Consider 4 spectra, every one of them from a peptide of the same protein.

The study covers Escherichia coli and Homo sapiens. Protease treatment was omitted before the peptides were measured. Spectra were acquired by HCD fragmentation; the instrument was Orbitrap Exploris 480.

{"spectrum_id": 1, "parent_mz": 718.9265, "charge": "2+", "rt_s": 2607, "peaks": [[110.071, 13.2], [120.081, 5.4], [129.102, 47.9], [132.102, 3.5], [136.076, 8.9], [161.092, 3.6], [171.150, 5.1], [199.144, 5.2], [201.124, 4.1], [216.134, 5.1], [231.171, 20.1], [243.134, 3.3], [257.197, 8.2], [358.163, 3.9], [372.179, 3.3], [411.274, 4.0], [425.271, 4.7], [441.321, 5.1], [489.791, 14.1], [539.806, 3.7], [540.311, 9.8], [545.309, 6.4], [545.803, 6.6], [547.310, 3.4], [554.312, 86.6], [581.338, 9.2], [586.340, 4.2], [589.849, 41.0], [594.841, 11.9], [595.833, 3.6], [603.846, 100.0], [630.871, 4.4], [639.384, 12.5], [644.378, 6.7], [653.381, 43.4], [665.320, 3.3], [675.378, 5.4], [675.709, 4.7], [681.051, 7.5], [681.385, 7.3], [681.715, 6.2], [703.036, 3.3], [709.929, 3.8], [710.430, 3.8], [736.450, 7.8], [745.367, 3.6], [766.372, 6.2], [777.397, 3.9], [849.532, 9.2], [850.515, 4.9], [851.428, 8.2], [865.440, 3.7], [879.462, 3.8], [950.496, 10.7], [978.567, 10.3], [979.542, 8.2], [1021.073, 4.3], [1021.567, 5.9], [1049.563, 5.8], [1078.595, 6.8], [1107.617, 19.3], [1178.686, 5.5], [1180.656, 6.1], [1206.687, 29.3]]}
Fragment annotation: 603.846 b11++, 554.312 b10++, 653.381 b12++, 1206.687 b11, 231.171 y2, 1107.617 b10, 489.791 b9++, 110.071 immonium H, 594.841 b11-H2O++, 978.567 b9, 849.532 b8, 257.197 b2, 736.450 b7, 644.378 b12-H2O++, 545.803 b10-NH3++, 545.309 b10-H2O++, 1180.656 y11, 1178.686 a11, 199.144 int VV, 441.321 b4, 171.150 int VV-CO, 425.271 b8++, 358.163 int EEV, 710.430 parent-H2O++ M+1, 709.929 parent-H2O++, 132.102 y1, 372.179 int LEE, 243.134 int LE
Candidate sequences:
1. KKALTGHLEEVVL, probability 99%

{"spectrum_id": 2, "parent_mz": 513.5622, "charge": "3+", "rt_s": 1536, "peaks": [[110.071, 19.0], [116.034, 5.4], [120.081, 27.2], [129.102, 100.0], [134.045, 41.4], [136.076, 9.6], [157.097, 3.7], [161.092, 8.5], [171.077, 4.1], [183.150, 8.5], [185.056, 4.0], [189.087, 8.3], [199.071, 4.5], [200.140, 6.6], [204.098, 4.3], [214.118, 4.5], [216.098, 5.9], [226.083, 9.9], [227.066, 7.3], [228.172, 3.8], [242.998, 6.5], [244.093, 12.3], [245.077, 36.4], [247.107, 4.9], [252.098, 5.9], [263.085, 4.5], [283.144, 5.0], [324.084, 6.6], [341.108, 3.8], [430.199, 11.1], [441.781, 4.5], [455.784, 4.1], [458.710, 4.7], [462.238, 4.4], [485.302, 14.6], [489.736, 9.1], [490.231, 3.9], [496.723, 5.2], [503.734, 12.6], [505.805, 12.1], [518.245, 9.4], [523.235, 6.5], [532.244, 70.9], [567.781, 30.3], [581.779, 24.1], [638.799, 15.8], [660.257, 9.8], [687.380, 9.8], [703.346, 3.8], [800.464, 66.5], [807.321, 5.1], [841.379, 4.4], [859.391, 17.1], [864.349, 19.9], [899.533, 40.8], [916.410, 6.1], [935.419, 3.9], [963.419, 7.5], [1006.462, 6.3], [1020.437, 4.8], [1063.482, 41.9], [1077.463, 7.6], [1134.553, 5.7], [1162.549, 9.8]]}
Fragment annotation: 532.244 b10++, 1063.482 b10, 134.045 y1, 245.077 y2-H2O, 120.081 b3-H2O++, 581.779 b11++, 859.391 b8, 638.799 b12++, 503.734 b9++, 430.199 b8++, 1162.549 b11, 200.140 b2, 523.235 b10-H2O++, 1006.462 b9, 1134.553 a11, 116.034 y1-H2O, 263.085 y2, 841.379 b8-H2O
Candidate sequences:
1. AKGDRSEDFGVNED, probability 99%

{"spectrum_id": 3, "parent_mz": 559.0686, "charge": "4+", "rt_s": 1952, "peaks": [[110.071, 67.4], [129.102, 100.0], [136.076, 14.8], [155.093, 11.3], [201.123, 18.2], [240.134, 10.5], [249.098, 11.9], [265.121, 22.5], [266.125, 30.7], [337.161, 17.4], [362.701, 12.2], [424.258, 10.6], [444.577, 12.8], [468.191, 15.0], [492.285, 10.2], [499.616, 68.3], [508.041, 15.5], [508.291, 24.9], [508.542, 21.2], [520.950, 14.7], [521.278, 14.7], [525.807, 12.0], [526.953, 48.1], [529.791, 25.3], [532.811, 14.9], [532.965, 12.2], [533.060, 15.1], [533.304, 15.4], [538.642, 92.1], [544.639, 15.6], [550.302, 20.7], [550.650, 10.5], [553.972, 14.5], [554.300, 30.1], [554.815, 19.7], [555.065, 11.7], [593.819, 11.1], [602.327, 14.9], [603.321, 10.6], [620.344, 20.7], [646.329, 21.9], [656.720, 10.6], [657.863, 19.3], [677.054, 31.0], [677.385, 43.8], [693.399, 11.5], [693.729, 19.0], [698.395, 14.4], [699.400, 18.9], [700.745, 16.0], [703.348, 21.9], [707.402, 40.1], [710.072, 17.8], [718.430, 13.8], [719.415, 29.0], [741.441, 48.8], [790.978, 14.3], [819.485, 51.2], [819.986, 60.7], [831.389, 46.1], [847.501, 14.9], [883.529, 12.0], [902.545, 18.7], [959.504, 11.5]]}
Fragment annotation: 110.071 immonium H, 819.986 y15++ M+1, 819.485 y15++, 741.441 y13++, 677.385 b18+++ M+1, 677.054 b18+++, 266.125 b2, 554.815 parent-NH3++++, 699.400 y19+++, 902.545 y8, 710.072 b19+++, 337.161 b3, 790.978 y14++, 718.430 y6, 444.577 b12+++, 883.529 y16++, 249.098 b2-NH3, 555.065 parent-NH3++++ M+1, 656.720 y18+++
Candidate sequences:
1. HQAMKGVGTRHKALIRIMVS, probability 99%

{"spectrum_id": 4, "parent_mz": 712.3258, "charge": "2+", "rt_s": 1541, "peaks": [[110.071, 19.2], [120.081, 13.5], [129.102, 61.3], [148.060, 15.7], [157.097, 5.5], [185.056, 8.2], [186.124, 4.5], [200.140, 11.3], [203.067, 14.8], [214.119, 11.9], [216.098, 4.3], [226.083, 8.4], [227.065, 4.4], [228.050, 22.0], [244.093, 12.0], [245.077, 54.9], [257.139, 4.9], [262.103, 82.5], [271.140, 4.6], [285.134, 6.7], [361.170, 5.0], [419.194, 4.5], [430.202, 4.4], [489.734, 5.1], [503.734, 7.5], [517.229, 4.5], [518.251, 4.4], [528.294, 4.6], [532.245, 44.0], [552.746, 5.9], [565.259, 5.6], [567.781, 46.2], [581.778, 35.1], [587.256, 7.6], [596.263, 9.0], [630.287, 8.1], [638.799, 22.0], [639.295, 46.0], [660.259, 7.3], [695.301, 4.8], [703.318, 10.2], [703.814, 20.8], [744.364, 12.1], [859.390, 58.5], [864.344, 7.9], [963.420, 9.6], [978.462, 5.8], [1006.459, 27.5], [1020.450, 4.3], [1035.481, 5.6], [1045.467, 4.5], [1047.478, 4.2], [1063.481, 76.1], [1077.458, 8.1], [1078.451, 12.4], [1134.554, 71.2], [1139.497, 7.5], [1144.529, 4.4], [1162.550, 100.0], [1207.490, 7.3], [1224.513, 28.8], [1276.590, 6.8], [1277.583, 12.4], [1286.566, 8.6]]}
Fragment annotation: 1162.550 b11, 262.103 y2, 1063.481 b10, 1134.554 a11, 129.102 int GV-CO, 859.390 b8, 245.077 y2-NH3, 532.245 b10++, 581.778 b11++, 1224.513 y11, 1006.459 b9, 638.799 b12++, 703.814 parent-NH3++, 148.060 y1, 120.081 immonium F, 744.364 b7, 244.093 y2-H2O, 214.119 int VN, 200.140 b2, 703.318 parent-H2O++, 630.287 b12-NH3++, 503.734 b9++, 1207.490 y11-NH3, 1276.590 b12, 978.462 a9, 565.259 y5, 1035.481 a10, 157.097 int GV, 361.170 y3, 528.294 b5, 271.140 int GVN, 186.124 int KG, 1045.467 b10-H2O, 419.194 int DFGV, 430.202 b8++, 1144.529 b11-H2O
Candidate sequences:
1. AKGDRSEDFGVNE, probability 99%

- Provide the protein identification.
  Annexin A1 (ANXA1, P04083, Homo sapiens).

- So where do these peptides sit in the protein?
  KKALTGHLEEVVL (97-109), AKGDRSEDFGVNE (184-196), AKGDRSEDFGVNED (184-197), HQAMKGVGTRHKALIRIMVS (283-302).

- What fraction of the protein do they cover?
  47 of 346 amino acid residues (14%).